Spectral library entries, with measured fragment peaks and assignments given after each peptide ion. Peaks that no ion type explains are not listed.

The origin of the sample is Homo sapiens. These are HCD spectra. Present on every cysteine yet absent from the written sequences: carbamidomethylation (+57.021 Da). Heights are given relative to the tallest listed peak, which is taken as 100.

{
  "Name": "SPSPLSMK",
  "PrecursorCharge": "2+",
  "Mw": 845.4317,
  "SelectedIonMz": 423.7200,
  "mz": [129.102,130.087,147.113,157.097,183.150,185.092,211.144,278.152,280.166,288.165,298.177,365.185,380.207,429.214,478.269,575.322,644.342,662.353],
  "y": [70,31,47,88,19,78,10,10,7,23,9,48,55,8,9,100,17,86],
  "label": ["y1-H2O","y1-NH3","y1","a2","int. PL-CO","b2","int. PL","y2","int. SPL-H2O","y5^2","int. SPL","y3","y7^2","int. PLSM","y4","y5","y6-H2O","y6"]
}
ID confidence: highly likely